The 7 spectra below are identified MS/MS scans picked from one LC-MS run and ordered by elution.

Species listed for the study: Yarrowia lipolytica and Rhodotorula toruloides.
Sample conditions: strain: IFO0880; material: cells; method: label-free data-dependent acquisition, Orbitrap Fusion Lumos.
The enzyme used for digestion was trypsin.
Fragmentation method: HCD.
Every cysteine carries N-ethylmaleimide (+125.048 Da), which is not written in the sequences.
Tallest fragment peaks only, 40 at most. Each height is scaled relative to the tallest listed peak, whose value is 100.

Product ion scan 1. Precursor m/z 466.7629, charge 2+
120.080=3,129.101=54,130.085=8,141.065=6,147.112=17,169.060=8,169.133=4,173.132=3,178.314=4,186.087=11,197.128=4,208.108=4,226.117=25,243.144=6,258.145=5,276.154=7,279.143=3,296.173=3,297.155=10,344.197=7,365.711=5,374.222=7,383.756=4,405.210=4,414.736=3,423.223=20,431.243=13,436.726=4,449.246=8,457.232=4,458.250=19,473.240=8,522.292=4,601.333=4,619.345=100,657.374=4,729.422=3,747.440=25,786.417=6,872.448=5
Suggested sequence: ANKPVFEK
Certainty: 99%
Precursor mass error: -1.6 ppm; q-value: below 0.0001; Measured neutral mass: 931.511 Da
Assigned peaks: 120.080: immonium F; 129.101: y1-H2O; 130.085: y1-NH3; 147.112: y1; 169.060: b2-NH3; 169.133: int. PV-CO; 186.087: b2; 197.128: int. PV; 243.144: int. NK; 258.145: y2-H2O; 276.154: y2; 296.173: b3-H2O; 297.155: b3-NH3; 344.197: int. PVF; 365.711: y6-NH3++; 374.222: y6++; 405.210: y3-H2O; 423.223: y3; 431.243: y7++; 458.250: precursor-NH3++; 473.240: int. PVFE; 522.292: y4; 601.333: y5-H2O; 619.345: y5; 657.374: b6; 729.422: y6-H2O; 747.440: y6; 786.417: b7

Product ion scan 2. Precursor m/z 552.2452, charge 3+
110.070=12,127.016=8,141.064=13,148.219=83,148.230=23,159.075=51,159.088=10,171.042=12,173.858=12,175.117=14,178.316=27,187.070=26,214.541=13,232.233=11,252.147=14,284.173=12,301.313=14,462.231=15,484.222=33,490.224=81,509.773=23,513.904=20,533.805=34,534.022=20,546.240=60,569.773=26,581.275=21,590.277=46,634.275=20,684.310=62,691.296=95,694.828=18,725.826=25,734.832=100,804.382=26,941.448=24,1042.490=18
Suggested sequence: DATGMHTHLGGDEASR
Certainty: 99%
Precursor mass error: -1.7 ppm; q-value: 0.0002; Measured neutral mass: 1653.714 Da
Assigned peaks: 110.070: immonium H; 159.075: a2; 175.117: y1; 187.070: b2; 462.231: y4; 490.224: y14+++; 513.904: y15+++; 546.240: precursor-H2O+++; 581.275: y11-H2O++; 590.277: y11++; 634.275: y6; 684.310: y13++; 691.296: y7; 725.826: y14-H2O++; 734.832: y14++; 804.382: y8; 941.448: y9; 1042.490: y10

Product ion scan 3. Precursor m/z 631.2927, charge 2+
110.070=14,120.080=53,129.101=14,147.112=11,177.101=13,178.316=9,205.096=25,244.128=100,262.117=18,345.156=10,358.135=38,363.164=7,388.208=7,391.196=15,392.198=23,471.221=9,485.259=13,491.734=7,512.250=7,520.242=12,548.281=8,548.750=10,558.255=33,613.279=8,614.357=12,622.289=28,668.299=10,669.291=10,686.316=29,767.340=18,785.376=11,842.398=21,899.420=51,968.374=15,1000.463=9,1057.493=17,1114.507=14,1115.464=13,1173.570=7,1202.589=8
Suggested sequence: FGGTGGVQSIHSD
Certainty: 99%
Precursor mass error: -2.1 ppm; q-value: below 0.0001; Measured neutral mass: 1260.571 Da
Assigned peaks: 110.070: immonium H; 120.080: immonium F; 177.101: a2; 205.096: b2; 262.117: b3; 345.156: b4-H2O; 358.135: y3; 363.164: b4; 471.221: y4; 491.734: y10-H2O++; 512.250: b11-H2O++; 520.242: y11-H2O++; 548.750: y12-H2O++; 558.255: y5; 622.289: precursor-H2O++; 668.299: y6-H2O; 669.291: y6-NH3; 686.316: y6; 785.376: y7; 842.398: y8; 899.420: y9; 1000.463: y10; 1057.493: y11; 1114.507: y12

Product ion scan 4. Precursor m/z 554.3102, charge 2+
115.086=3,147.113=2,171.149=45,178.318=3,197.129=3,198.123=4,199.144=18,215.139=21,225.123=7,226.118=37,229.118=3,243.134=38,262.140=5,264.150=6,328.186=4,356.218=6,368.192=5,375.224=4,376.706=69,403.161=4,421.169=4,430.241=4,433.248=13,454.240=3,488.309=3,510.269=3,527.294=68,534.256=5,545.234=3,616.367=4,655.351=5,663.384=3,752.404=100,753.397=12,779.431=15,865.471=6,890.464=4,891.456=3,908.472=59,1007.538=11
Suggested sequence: VVEYQLIDK at M+1
Certainty: 99%
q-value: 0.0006; Measured neutral mass: 1106.606 Da (M+1 peak)
Assigned peaks: 147.113: y1; 171.149: a2; 199.144: b2; 262.140: y2; 328.186: b3; 375.224: y3; 403.161: int. EYQ-H2O; 421.169: int. EYQ; 488.309: y4; 534.256: int. EYQL; 616.367: y5; 779.431: y6; 890.464: y7-H2O; 908.472: y7; 1007.538: y8

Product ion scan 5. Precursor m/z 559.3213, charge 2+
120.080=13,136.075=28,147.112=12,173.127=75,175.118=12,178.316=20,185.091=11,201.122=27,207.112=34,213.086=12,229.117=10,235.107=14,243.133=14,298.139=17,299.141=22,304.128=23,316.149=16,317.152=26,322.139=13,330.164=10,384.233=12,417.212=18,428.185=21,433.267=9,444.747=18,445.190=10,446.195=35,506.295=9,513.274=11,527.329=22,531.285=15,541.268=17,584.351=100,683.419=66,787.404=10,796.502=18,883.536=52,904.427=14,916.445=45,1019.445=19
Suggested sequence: AYSLVGPLAAR
Certainty: 99%
Precursor mass error: -1.0 ppm; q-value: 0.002; Measured neutral mass: 1116.628 Da
Assigned peaks: 136.075: immonium Y; 173.127: int. SL-CO; 175.118: y1; 201.122: int. SL; 207.112: a2; 235.107: b2; 304.128: b3-H2O; 322.139: b3; 417.212: b4-H2O; 433.267: y9-H2O++; 527.329: y5; 584.351: y6; 683.419: y7; 796.502: y8; 883.536: y9

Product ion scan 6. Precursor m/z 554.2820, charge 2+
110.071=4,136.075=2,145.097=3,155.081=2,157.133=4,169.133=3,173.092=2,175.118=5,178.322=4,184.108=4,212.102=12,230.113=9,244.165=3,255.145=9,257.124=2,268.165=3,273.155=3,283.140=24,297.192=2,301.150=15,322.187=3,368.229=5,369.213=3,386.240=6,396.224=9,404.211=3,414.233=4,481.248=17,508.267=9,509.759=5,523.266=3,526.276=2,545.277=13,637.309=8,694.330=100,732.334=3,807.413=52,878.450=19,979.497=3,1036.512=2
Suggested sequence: AGTAIGEWFR
Certainty: 99%
Precursor mass error: -1.3 ppm; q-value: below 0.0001; Measured neutral mass: 1106.549 Da
Assigned peaks: 145.097: int. TA-CO; 155.081: int. TA-H2O; 173.092: int. TA; 175.118: y1; 212.102: b3-H2O; 230.113: b3; 273.155: a4; 283.140: b4-H2O; 301.150: b4; 322.187: y2; 386.240: a5; 396.224: b5-H2O; 404.211: y6++; 414.233: b5; 481.248: y8-H2O++; 508.267: y3; 509.759: y9-H2O++; 545.277: precursor-H2O++; 637.309: y4; 694.330: y5; 807.413: y6; 878.450: y7; 979.497: y8; 1036.512: y9

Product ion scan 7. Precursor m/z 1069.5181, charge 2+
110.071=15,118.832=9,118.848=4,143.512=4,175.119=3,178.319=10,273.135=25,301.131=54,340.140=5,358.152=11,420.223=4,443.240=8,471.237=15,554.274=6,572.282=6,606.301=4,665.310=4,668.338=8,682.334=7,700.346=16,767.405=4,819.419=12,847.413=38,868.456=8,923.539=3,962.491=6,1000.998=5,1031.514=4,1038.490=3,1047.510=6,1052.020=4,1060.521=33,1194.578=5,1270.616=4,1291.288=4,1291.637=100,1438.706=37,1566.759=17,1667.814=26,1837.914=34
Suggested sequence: HYGLTQFPYYTVTFGTSR
Certainty: 99%
Precursor mass error: -2.5 ppm; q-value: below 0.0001; Measured neutral mass: 2137.022 Da
Assigned peaks: 110.071: immonium H; 175.119: y1; 273.135: a2; 301.131: b2; 340.140: b3-H2O; 358.152: b3; 420.223: y4; 443.240: a4; 471.237: b4; 554.274: b9++; 572.282: b5; 668.338: y6; 682.334: b6-H2O; 700.346: b6; 767.405: y7; 819.419: a7; 847.413: b7; 868.456: y8; 1000.998: y17++; 1031.514: y9; 1060.521: precursor-H2O++; 1194.578: y10; 1291.637: y11; 1438.706: y12; 1566.759: y13; 1667.814: y14; 1837.914: y16